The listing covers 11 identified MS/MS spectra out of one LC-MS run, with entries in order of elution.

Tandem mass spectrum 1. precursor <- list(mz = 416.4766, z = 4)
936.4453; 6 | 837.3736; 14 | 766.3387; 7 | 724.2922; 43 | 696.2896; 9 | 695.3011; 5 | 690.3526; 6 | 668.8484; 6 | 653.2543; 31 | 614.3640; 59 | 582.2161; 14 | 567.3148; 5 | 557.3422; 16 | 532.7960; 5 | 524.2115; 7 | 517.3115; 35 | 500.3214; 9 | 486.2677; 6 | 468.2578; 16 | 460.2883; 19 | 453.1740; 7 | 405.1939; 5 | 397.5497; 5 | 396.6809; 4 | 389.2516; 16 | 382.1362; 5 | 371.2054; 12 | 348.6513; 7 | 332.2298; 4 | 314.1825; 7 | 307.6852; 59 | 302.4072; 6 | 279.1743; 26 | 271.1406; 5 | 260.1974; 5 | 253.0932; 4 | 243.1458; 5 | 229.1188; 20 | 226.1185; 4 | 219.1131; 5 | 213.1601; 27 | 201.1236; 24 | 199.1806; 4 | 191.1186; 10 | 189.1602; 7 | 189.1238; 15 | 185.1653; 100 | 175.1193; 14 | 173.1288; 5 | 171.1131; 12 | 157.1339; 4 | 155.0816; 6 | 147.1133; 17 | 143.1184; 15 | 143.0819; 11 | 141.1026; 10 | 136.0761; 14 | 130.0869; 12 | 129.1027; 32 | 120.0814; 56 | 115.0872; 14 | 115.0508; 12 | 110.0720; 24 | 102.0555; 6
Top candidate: IVAAEDHEALPGAK[+114.0429]K (99%)
Chemical formula: C72H119N21O24 | Mass error: +2.2 ppm | Precursor neutral mass: 1661.877 Da | Order taken from the database: I1-V2, A4-D6, H7-A9
Annotated peaks: 147.1133 -> y1 | 389.2516 -> y2 | 460.2883 -> y3 | 517.3115 -> y4 | 614.3640 -> y5 | 307.6852 -> y5++ | 532.7960 -> y9++ | 690.3526 -> y12++ | 213.1601 -> b2 | 936.4453 -> b9 | 129.1027 -> y1-H2O | 130.0869 -> y1-NH3 | 185.1653 -> a2 | 226.1185 -> PGA internal | 371.2054 -> GAK[+114.0429] internal | 382.1362 -> EDH internal | 453.1740 -> AEDH internal | 468.2578 -> PGAK[+114.0429] internal | 102.0555 -> Imm-E | 110.0720 -> Imm-H

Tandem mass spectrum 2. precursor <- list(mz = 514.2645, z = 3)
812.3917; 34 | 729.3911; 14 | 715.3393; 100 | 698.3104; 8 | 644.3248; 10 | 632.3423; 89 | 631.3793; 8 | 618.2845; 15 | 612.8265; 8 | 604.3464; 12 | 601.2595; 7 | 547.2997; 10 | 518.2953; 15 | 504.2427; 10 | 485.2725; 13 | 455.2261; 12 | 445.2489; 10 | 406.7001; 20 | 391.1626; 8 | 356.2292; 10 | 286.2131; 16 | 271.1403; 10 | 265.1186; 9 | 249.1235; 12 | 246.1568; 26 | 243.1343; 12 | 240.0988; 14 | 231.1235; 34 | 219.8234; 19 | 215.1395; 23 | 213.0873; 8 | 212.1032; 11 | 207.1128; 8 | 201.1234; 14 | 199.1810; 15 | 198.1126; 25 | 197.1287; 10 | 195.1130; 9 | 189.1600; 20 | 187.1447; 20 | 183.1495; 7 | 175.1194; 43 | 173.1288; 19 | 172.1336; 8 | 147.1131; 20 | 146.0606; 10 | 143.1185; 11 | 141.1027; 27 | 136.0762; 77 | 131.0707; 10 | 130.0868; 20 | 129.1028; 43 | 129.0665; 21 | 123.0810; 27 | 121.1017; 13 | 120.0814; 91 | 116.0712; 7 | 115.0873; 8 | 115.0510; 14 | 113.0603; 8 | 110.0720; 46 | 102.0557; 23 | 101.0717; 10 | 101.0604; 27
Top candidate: K[+114.0429]IEFPPPNEEAR (99%)
Chemical formula: C68H105N19O22 | Mass error: +2.3 ppm | Precursor neutral mass: 1539.772 Da | Order taken from the database: K1-I2
Annotated peaks: 175.1194 -> y1 | 246.1568 -> y2 | 504.2427 -> y4 | 618.2845 -> y5 | 715.3393 -> y6 | 812.3917 -> y7 | 406.7001 -> y7++ | 455.2261 -> y8++ | 356.2292 -> b2 | 485.2725 -> b3 | 632.3423 -> b4 | 729.3911 -> b5 | 601.2595 -> y5-NH3 | 698.3104 -> y6-NH3 | 604.3464 -> a4 | 102.0557 -> Imm-E | 120.0814 -> Imm-F

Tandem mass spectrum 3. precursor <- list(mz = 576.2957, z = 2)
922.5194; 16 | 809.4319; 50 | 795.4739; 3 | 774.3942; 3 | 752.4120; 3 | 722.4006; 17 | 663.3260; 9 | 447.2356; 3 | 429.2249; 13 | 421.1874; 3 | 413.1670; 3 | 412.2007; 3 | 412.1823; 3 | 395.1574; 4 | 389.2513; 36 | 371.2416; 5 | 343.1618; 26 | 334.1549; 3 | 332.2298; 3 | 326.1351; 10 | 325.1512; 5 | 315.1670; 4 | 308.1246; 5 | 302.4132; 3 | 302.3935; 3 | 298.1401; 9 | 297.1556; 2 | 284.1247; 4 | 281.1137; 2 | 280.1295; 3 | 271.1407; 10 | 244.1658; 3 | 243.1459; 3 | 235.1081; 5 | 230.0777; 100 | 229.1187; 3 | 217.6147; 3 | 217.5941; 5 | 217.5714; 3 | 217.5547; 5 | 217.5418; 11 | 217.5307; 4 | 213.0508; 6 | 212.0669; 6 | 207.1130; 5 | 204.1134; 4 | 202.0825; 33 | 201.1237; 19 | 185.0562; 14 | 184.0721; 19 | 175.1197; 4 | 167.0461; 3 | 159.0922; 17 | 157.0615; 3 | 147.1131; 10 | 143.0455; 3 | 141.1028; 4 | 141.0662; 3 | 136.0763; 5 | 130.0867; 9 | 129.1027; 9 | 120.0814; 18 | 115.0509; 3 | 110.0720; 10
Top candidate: NDISFWK[+114.0429]K (99%)
Chemical formula: C53H78N14O15 | Mass error: -0.2 ppm | Precursor neutral mass: 1150.577 Da | Order taken from the database: N1-D2, F5-W6
Annotated peaks: 147.1131 -> y1 | 389.2513 -> y2 | 722.4006 -> y4 | 809.4319 -> y5 | 922.5194 -> y6 | 230.0777 -> b2 | 343.1618 -> b3 | 129.1027 -> y1-H2O | 130.0867 -> y1-NH3 | 371.2416 -> y2-H2O | 212.0669 -> b2-H2O | 213.0508 -> b2-NH3 | 325.1512 -> b3-H2O | 326.1351 -> b3-NH3 | 412.1823 -> b4-H2O | 413.1670 -> b4-NH3 | 202.0825 -> a2 | 315.1670 -> a3 | 201.1237 -> IS internal | 207.1130 -> SF-CO internal | 229.1187 -> DI internal | 235.1081 -> SF internal | 334.1549 -> FW internal | 421.1874 -> SFW internal | 429.2249 -> WK[+114.0429] internal | 663.3260 -> SFWK[+114.0429] internal | 120.0814 -> Imm-F | 159.0922 -> Imm-W

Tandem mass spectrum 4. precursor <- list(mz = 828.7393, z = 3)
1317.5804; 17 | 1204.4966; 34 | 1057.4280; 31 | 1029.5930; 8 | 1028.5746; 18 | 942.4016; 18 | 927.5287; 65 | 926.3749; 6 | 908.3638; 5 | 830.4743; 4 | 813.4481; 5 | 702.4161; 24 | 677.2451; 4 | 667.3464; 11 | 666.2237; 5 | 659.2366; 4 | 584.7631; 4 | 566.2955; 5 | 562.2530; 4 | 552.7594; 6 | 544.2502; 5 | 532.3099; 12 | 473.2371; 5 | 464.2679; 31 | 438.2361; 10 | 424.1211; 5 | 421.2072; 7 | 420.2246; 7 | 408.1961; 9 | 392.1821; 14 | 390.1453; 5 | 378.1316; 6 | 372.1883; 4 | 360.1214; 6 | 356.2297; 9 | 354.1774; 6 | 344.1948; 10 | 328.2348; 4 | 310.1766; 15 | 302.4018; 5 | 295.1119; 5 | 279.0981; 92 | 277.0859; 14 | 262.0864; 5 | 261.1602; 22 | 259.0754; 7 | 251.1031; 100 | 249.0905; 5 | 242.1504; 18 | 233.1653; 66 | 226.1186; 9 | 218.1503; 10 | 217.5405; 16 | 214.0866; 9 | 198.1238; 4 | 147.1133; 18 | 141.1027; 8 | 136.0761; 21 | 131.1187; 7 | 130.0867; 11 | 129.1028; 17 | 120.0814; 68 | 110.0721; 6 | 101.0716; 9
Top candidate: DYIQSTM[+15.9949]ETEK[+114.0429]TPQGLSNLAK (90%)
Chemical formula: C104H170N28O40S | Mass error: +4.5 ppm | Precursor neutral mass: 2483.196 Da | Order taken from the database: D1-Y2, Q4-K11, G15-L16, S17-L19
Annotated peaks: 147.1133 -> y1 | 218.1503 -> y2 | 532.3099 -> y5 | 702.4161 -> y7 | 830.4743 -> y8 | 927.5287 -> y9 | 464.2679 -> y9++ | 1028.5746 -> y10 | 279.0981 -> b2 | 392.1821 -> b3 | 129.1028 -> y1-H2O | 130.0867 -> y1-NH3 | 813.4481 -> y8-NH3 | 251.1031 -> a2 | 198.1238 -> PQ-CO internal | 226.1186 -> PQ internal | 242.1504 -> IQ internal | 249.0905 -> TM[+15.9949] internal | 259.0754 -> M[+15.9949]E-H2O internal | 277.0859 -> M[+15.9949]E internal | 344.1948 -> K[+114.0429]T internal | 354.1774 -> EK[+114.0429]-H2O internal | 360.1214 -> TM[+15.9949]E-H2O internal | 372.1883 -> EK[+114.0429] internal | 378.1316 -> TM[+15.9949]E internal | 473.2371 -> TEK[+114.0429] internal | 101.0716 -> Imm-Q | 136.0761 -> Imm-Y

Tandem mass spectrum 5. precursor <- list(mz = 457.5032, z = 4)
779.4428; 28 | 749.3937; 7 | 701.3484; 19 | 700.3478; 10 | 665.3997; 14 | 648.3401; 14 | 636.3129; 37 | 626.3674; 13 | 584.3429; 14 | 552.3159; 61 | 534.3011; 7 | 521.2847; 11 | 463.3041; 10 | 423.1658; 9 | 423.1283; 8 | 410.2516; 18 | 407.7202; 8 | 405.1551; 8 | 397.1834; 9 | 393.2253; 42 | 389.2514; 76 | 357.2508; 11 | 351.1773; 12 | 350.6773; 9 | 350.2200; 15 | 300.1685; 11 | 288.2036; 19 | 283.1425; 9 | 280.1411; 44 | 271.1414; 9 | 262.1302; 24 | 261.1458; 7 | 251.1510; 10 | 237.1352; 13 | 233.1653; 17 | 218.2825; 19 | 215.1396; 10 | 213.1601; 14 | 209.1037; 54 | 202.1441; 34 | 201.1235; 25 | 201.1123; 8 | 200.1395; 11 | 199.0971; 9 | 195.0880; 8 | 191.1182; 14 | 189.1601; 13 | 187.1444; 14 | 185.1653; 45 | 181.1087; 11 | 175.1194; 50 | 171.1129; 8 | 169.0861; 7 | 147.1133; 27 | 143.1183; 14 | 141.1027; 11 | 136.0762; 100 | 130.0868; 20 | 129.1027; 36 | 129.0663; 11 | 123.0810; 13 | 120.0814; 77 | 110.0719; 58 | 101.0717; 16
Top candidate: HAALQDIGK[+114.0429]NIYTIR (99%)
Chemical formula: C80H131N25O24 | Mass error: +2.1 ppm | Precursor neutral mass: 1825.984 Da | Order taken from the database: H1-A2, G8-K9
Annotated peaks: 175.1194 -> y1 | 288.2036 -> y2 | 389.2514 -> y3 | 552.3159 -> y4 | 665.3997 -> y5 | 779.4428 -> y6 | 209.1037 -> b2 | 280.1411 -> b3 | 393.2253 -> b4 | 521.2847 -> b5 | 261.1458 -> b5++ | 636.3129 -> b6 | 749.3937 -> b7 | 534.3011 -> y4-H2O | 262.1302 -> b3-H2O | 181.1087 -> a2 | 143.1183 -> IG-CO internal | 171.1129 -> IG internal | 187.1444 -> TI-CO internal | 215.1396 -> TI internal | 300.1685 -> GK[+114.0429] internal | 101.0717 -> Imm-Q | 110.0719 -> Imm-H | 136.0762 -> Imm-Y

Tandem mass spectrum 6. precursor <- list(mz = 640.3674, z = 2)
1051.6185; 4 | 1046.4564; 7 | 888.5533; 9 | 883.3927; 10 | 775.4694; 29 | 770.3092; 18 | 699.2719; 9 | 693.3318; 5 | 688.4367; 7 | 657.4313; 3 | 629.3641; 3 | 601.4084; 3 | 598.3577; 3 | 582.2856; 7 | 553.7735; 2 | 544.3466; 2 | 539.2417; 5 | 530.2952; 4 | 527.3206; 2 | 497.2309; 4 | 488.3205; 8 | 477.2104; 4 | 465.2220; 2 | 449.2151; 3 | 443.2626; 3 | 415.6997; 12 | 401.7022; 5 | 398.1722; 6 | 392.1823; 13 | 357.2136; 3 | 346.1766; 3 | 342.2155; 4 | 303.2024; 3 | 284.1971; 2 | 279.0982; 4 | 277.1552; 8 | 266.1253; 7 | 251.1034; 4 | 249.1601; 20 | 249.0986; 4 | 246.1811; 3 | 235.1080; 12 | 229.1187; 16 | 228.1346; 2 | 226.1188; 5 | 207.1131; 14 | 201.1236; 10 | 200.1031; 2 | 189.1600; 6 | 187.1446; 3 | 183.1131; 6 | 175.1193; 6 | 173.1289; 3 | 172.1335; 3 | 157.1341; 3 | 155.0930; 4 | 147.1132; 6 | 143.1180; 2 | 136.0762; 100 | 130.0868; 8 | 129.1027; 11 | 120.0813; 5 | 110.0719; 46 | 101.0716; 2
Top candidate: LDYLSSLK[+114.0429]VK (99%)
Chemical formula: C58H98N14O18 | Mass error: +1.5 ppm | Precursor neutral mass: 1278.720 Da | Order taken from the database: L1-D2
Annotated peaks: 147.1132 -> y1 | 246.1811 -> y2 | 488.3205 -> y3 | 601.4084 -> y4 | 688.4367 -> y5 | 775.4694 -> y6 | 888.5533 -> y7 | 1051.6185 -> y8 | 229.1187 -> b2 | 392.1823 -> b3 | 129.1027 -> y1-H2O | 130.0868 -> y1-NH3 | 201.1236 -> a2 | 249.1601 -> YL-CO internal | 251.1034 -> DY-CO internal | 277.1552 -> YL internal | 279.0982 -> DY internal | 342.2155 -> K[+114.0429]V internal | 443.2626 -> SLK[+114.0429] internal | 530.2952 -> SSLK[+114.0429] internal | 136.0762 -> Imm-Y
Likely co-fragmented peptide: AYYLAC[+57.0215]GFC[+57.0215]R, 2+, precursor 640.78. Ions: 175.1193 -> y1 | 235.1080 -> b2 | 398.1722 -> b3 | 539.2417 -> y4 | 699.2719 -> y5 | 770.3092 -> y6 | 883.3927 -> y7 | 1046.4564 -> y8

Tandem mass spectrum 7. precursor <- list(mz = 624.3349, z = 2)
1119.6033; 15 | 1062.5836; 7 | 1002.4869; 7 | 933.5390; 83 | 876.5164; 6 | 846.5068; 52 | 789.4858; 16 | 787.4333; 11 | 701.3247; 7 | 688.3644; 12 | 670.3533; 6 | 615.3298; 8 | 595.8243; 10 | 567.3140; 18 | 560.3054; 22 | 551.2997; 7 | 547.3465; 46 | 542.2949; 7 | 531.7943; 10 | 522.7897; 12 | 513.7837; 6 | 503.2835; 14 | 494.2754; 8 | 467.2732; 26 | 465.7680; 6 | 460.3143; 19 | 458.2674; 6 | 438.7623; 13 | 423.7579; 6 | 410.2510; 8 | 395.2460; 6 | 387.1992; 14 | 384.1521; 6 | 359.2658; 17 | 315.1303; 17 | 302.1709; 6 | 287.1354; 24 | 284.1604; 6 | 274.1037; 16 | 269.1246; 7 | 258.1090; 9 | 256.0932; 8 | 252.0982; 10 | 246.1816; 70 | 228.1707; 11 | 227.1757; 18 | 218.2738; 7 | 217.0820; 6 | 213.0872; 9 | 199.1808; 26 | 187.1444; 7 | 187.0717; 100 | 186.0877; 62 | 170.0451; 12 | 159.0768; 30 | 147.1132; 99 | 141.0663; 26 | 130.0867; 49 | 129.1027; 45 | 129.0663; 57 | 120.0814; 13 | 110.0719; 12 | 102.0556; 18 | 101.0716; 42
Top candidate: GAGESGK[+114.0429]STIVK (99%)
Chemical formula: C51H90N16O20 | Mass error: +2.8 ppm | Precursor neutral mass: 1246.655 Da | Order taken from the database: none
Annotated peaks: 147.1132 -> y1 | 246.1816 -> y2 | 359.2658 -> y3 | 460.3143 -> y4 | 547.3465 -> y5 | 789.4858 -> y6 | 395.2460 -> y6++ | 846.5068 -> y7 | 423.7579 -> y7++ | 933.5390 -> y8 | 467.2732 -> y8++ | 1062.5836 -> y9 | 531.7943 -> y9++ | 1119.6033 -> y10 | 560.3054 -> y10++ | 595.8243 -> y11++ | 129.0663 -> b2 | 186.0877 -> b3 | 315.1303 -> b4 | 701.3247 -> b7 | 1002.4869 -> b10 | 129.1027 -> y1-H2O | 130.0867 -> y1-NH3 | 228.1707 -> y2-H2O | 458.2674 -> y8-H2O++ | 522.7897 -> y9-H2O++ | 551.2997 -> y10-H2O++ | 384.1521 -> b5-H2O | 101.0716 -> a2 | 287.1354 -> a4 | 615.3298 -> p-H2O++ | 159.0768 -> GE-CO internal | 187.0717 -> GE internal | 217.0820 -> ES internal | 256.0932 -> GES-H2O internal | 258.1090 -> AGE internal | 274.1037 -> GES internal | 284.1604 -> STI-H2O internal | 302.1709 -> STI internal | 387.1992 -> SGK[+114.0429] internal | 102.0556 -> Imm-E

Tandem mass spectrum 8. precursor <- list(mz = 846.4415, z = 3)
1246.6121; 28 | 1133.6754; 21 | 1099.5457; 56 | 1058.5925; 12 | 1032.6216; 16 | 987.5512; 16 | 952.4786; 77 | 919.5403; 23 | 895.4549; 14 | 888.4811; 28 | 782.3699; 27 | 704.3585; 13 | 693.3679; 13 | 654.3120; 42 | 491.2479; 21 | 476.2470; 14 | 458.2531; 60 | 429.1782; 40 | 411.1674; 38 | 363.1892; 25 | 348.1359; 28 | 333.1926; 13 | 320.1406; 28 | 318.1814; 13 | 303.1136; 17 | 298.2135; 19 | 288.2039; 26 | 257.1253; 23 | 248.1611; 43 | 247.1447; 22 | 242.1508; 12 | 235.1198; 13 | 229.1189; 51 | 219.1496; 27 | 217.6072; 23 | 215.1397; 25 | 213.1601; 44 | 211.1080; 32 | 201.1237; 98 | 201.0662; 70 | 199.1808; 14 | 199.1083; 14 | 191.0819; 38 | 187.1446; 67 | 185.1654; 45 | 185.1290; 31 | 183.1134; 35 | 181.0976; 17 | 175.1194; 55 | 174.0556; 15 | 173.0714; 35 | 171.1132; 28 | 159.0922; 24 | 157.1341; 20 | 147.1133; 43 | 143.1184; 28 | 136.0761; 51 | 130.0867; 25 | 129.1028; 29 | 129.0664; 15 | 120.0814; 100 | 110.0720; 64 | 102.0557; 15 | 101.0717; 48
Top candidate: VFAWHPHTNK[+114.0429]FAVALLDDSVR (90%)
Chemical formula: C117H173N33O31 | Mass error: +2.0 ppm | Precursor neutral mass: 2536.303 Da | Order taken from the database: V1-F2, W4-F11, A14-L15, L16-D17, D18-V20
Annotated peaks: 175.1194 -> y1 | 476.2470 -> y4 | 704.3585 -> y6 | 888.4811 -> y8 | 987.5512 -> y9 | 1058.5925 -> y10 | 247.1447 -> b2 | 318.1814 -> b3 | 219.1496 -> a2 | 110.0720 -> Imm-H | 120.0814 -> Imm-F | 159.0922 -> Imm-W

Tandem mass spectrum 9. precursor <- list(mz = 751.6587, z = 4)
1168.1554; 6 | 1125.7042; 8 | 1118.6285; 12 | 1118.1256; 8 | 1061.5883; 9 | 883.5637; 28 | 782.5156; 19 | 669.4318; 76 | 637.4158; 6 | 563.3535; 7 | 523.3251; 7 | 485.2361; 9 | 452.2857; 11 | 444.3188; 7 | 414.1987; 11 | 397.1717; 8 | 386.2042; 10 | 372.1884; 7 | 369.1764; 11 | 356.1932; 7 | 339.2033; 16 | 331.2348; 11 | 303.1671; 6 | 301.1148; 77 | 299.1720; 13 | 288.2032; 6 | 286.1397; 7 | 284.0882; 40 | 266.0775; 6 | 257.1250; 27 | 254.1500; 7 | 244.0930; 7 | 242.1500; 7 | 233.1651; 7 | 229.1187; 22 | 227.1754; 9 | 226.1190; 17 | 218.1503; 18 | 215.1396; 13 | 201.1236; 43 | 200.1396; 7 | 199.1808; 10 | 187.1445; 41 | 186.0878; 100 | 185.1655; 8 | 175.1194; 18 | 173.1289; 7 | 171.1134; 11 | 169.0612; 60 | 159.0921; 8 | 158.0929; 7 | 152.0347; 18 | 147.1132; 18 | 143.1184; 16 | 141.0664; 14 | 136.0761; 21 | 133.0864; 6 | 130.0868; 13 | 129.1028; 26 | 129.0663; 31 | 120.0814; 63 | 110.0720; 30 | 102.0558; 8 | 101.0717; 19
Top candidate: GQDLGQAVLDAGHSVSTLEK[+114.0429]TLPQLLAK (90%)
Chemical formula: C130H219N37O44 | Mass error: +0.7 ppm | Precursor neutral mass: 3002.606 Da | Order taken from the database: G1-Q2, G5-V8, D10-E19, P23-Q24
Annotated peaks: 147.1132 -> y1 | 218.1503 -> y2 | 331.2348 -> y3 | 444.3188 -> y4 | 669.4318 -> y6 | 782.5156 -> y7 | 883.5637 -> y8 | 1125.7042 -> y9 | 563.3535 -> y9++ | 1061.5883 -> y19++ | 1118.1256 -> y20++ | 186.0878 -> b2 | 301.1148 -> b3 | 414.1987 -> b4 | 129.1028 -> y1-H2O | 130.0868 -> y1-NH3 | 200.1396 -> y2-H2O | 201.1236 -> y2-NH3 | 169.0612 -> b2-NH3 | 284.0882 -> b3-NH3 | 397.1717 -> b4-NH3 | 158.0929 -> a2 | 386.2042 -> a4 | 129.0663 -> AG internal | 143.1184 -> LG-CO internal | 171.1134 -> LG internal | 187.1445 -> TL-CO internal | 199.1808 -> LL-CO internal | 215.1396 -> TL internal | 226.1190 -> PQ internal | 227.1754 -> LL internal | 229.1187 -> DL internal | 242.1500 -> QL internal | 244.0930 -> QD internal | 257.1250 -> GQA internal | 286.1397 -> DLG internal | 299.1720 -> LGQ internal | 339.2033 -> LPQ internal | 356.1932 -> GQAV internal | 372.1884 -> EK[+114.0429] internal | 452.2857 -> LPQL internal | 523.3251 -> PQLLA internal | 101.0717 -> Imm-Q | 102.0558 -> Imm-E | 110.0720 -> Imm-H | 1118.6285 -> y20++ iso1

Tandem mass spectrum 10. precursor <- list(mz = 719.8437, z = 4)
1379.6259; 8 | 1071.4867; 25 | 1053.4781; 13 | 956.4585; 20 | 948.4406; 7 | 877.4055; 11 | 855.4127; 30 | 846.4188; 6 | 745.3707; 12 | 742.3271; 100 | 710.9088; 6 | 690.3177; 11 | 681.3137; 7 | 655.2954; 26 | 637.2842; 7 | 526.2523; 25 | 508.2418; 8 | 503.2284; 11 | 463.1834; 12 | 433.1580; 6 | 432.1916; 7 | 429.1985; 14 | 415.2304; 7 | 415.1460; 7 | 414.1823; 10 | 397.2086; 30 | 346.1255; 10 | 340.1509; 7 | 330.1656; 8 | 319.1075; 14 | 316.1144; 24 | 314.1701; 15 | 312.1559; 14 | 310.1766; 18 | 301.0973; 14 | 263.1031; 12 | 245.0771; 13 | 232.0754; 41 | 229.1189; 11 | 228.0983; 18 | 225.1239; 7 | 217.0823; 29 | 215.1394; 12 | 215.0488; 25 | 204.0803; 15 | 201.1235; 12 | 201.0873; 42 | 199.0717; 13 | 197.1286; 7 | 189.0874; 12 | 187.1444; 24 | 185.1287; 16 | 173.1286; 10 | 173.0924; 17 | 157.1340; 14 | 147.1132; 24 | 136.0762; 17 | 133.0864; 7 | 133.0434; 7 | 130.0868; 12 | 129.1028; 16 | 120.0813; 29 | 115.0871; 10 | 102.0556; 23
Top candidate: AC[+57.0215]SLAK[+114.0429]TAFDEAIAELDTLSEESYK (99%)
Chemical formula: C123H194N30O47S | Mass error: +0.8 ppm | Precursor neutral mass: 2875.346 Da | Order taken from the database: A1-C2, A8-A12, I13-L16
Annotated peaks: 147.1132 -> y1 | 310.1766 -> y2 | 397.2086 -> y3 | 526.2523 -> y4 | 655.2954 -> y5 | 742.3271 -> y6 | 855.4127 -> y7 | 956.4585 -> y8 | 1071.4867 -> y9 | 232.0754 -> b2 | 319.1075 -> b3 | 432.1916 -> b4 | 503.2284 -> b5 | 745.3707 -> b6 | 846.4188 -> b7 | 1379.6259 -> b12 | 690.3177 -> b12++ | 129.1028 -> y1-H2O | 130.0868 -> y1-NH3 | 508.2418 -> y4-H2O | 637.2842 -> y5-H2O | 1053.4781 -> y9-H2O | 301.0973 -> b3-H2O | 414.1823 -> b4-H2O | 681.3137 -> b12-H2O++ | 204.0803 -> a2 | 157.1340 -> LA-CO internal | 173.0924 -> TA internal | 173.1286 -> SL-CO internal | 185.1287 -> LA internal | 187.1444 -> TL-CO internal | 189.0874 -> DT-CO internal | 197.1286 -> TL-H2O internal | 199.0717 -> DT-H2O internal | 201.0873 -> EA internal | 201.1235 -> SL internal | 215.1394 -> TL internal | 217.0823 -> DT internal | 229.1189 -> LD internal | 245.0771 -> DE internal | 263.1031 -> FD internal | 312.1559 -> LDT-H2O internal | 314.1701 -> EAI internal | 316.1144 -> DEA internal | 330.1656 -> LDT internal | 346.1255 -> SEE internal | 415.2304 -> AK[+114.0429]T internal | 429.1985 -> DEAI internal | 433.1580 -> SEES internal | 463.1834 -> AFDE internal | 102.0556 -> Imm-E | 120.0813 -> Imm-F | 133.0434 -> Imm-C(cam) | 136.0762 -> Imm-Y

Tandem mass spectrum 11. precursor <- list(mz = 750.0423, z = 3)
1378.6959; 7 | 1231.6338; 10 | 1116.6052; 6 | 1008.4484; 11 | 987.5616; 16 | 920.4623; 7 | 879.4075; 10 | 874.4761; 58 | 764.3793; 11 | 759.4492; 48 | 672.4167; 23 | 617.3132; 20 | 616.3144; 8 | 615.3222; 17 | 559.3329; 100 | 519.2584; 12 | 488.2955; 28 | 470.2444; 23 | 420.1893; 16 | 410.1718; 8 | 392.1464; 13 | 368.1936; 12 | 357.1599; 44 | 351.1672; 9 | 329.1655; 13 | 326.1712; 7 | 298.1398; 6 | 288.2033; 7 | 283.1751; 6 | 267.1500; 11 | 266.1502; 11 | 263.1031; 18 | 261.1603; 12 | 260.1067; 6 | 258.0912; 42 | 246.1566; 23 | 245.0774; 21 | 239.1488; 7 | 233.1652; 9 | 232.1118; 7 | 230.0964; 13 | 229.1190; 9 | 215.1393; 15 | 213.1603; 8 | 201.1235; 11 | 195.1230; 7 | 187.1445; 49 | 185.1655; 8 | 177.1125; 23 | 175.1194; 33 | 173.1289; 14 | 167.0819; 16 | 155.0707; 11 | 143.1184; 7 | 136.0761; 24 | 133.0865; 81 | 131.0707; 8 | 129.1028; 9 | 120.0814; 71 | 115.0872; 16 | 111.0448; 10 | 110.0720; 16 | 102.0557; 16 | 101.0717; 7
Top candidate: [-17.0265]-QAAPC[+57.0215]VLFFDELDSIAK[+114.0429]AR (99%)
Chemical formula: C100H154N26O31S | Mass error: +2.5 ppm | Precursor neutral mass: 2247.105 Da | Order taken from the database: Q1-P4, C5-F8
Annotated peaks: 175.1194 -> y1 | 246.1566 -> y2 | 488.2955 -> y3 | 559.3329 -> y4 | 672.4167 -> y5 | 759.4492 -> y6 | 874.4761 -> y7 | 987.5616 -> y8 | 1116.6052 -> y9 | 1231.6338 -> y10 | 616.3144 -> y10++ | 1378.6959 -> y11 | 351.1672 -> b4 | 357.1599 -> PC[+57.0215]V internal | 392.1464 -> FDE internal | 410.1718 -> FFD internal | 470.2444 -> PC[+57.0215]VL internal | 617.3132 -> PC[+57.0215]VLF internal | 764.3793 -> PC[+57.0215]VLFF internal | 101.0717 -> Imm-Q | 102.0557 -> Imm-E | 120.0814 -> Imm-F

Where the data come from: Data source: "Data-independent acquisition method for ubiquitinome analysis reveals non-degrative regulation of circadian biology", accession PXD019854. Species: Homo sapiens. Experimental condition: strain: U2OS; material: cells; treatment: MG132 (proteasome inhibitor); dose: 10 µM; time: 4 h; medium: DMEM with 10% fetal bovine serum; extract: diGly (K-ε-GG) antibody enrichment; fraction: pool P2. The protease used was trypsin. Instrument: Q Exactive; fragmentation: HCD.